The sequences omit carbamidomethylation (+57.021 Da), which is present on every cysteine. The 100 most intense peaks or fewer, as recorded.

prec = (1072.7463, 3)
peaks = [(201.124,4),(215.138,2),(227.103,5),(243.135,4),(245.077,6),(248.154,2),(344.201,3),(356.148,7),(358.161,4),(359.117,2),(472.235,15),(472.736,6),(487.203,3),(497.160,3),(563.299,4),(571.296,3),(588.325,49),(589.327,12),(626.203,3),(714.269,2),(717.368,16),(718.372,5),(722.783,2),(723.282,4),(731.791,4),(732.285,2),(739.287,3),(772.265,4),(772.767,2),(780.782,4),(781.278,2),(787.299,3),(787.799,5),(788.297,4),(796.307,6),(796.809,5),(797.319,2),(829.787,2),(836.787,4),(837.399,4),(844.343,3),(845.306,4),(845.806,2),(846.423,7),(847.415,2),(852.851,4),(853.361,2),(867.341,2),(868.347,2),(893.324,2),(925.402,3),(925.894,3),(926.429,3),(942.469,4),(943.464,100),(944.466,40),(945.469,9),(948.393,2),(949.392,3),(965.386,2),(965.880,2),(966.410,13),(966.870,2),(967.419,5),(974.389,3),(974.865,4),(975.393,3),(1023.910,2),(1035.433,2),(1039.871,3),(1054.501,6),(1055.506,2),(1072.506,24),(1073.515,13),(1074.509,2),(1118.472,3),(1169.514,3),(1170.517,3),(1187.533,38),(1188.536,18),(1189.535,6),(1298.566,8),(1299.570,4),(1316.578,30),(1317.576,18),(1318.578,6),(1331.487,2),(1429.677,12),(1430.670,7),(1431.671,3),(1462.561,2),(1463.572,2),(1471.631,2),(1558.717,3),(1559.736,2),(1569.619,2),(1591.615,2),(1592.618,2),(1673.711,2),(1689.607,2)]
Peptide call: VTDK(+4.03)DCNES(+79.97)T(+79.97)DNDELEDEPEEPFYR(+6.02) [confident, 99%]
Mods: a SILAC label on K4, phosphorylation on S9, phosphorylation on T10 and a heavy SILAC label on R25; Share of listed intensity explained: 76%; Backbone bonds with an ion: 13 of 24; Order not shown by the fragments: V1-T2, D3-D5, C6-E8, S9-N12, D17-E18, P22-F23, Y24-R25
Fragment ions: {"943.464": "y7", "588.325": "y4", "944.466": "y7 13C", "1187.533": "y9", "1316.578": "y10", "1188.536": "y9 13C", "1317.576": "y10 13C", "717.368": "y5", "472.235": "y7(2+)", "966.410": "b8", "1429.677": "y11", "589.327": "y4 13C", "945.469": "y7 13C2", "1298.566": "y10-H2O", "1430.670": "y11 13C", "356.148": "internal EPE", "846.423": "y6", "245.077": "internal DE", "472.736": "y7(2+) 13C", "1054.501": "y8-H2O", "1189.535": "y9 13C2", "1318.578": "y10 13C2", "227.103": "internal EP", "967.419": "b8 13C", "718.372": "y5 13C", "358.161": "internal DEL", "243.135": "internal EL", "201.124": "b2", "845.306": "b14-H3PO4(2+)", "772.265": "b12(2+)", "1299.570": "y10-H2O 13C", "563.299": "b5", "780.782": "b13-H3PO4(2+)", "344.201": "y2", "1558.717": "y12", "949.392": "b8-NH3", "487.203": "internal DELE", "571.296": "y4-NH3", "1431.671": "y11 13C2", "1169.514": "y9-H2O", "926.429": "y7-NH3", "1170.517": "y9-H2O 13C", "1055.506": "y8-H2O 13C", "1035.433": "b9-H3PO4", "781.278": "b13-H3PO4(2+) 13C", "845.806": "b14-H3PO4(2+) 13C", "248.154": "internal DK(+4.03)", "948.393": "b8-H2O", "1689.607": "b14-H3PO4", "1331.487": "b11-H3PO4", "1673.711": "y13", "215.138": "internal EL-CO", "772.767": "b12(2+) 13C"}

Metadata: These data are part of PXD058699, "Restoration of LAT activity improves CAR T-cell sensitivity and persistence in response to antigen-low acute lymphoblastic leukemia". Taxonomy: Homo sapiens. The sample: strain: Jurkat (CD22BBz CAR clone) co-incubated with NALM6; material: cells; time: 15 min co-incubation; extract: phosphopeptides (TiO2 and Fe-NTA enrichment); fraction: high pH fraction 6. The digesting enzyme was trypsin. Spectra were acquired by HCD fragmentation; the instrument was Q Exactive HF-X.